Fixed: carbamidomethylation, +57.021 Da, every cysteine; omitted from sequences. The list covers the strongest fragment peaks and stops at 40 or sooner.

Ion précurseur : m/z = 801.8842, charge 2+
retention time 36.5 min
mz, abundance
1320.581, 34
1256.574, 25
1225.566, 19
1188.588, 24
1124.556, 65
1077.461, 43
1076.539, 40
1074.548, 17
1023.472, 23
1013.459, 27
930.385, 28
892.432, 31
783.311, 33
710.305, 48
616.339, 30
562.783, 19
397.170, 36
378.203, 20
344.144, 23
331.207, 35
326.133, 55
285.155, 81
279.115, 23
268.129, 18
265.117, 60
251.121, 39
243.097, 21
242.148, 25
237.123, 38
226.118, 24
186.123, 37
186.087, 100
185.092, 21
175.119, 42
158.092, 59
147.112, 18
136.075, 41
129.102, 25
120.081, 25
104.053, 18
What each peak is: 158.092 is y1-NH3 | 175.119 is y1 | 243.097 is b2 | 326.133 is b3-H2O | 331.207 is y3 | 344.144 is b3 | 397.170 is b4-H2O | 616.339 is y6 | 1074.548 is y10 | 1188.588 is y11
Best hit: [Acetyl]-AETANTDLEGIDGVR
Probability correct: 0.99
Also possible: n/a
Modified residues: acetylation on the N-terminus | Share of listed intensity explained: 25% | Bonds covered: 7 of 14 | Measured neutral mass: 1601.754 Da
Probable second peptide in the scan: NAVGSVFFSTM[Oxidation]EDGK, 2+, precursor 802.87. Ions: 147.112 is y1 | 186.087 is b2 | 285.155 is b3 | 930.385 is y8 | 1077.461 is y9 | 1320.581 is y12

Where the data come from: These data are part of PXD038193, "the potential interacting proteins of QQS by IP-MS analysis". The sample was sourced from Arabidopsis thaliana. The sample: material: anthers; time: flower stage 12-15; genotype: QQS overexpression (35S:QQS-GFP); extract: anti-GFP immunoprecipitation. Enzyme: trypsin. The instrument in this experiment was LTQ; ions were fragmented by HCD.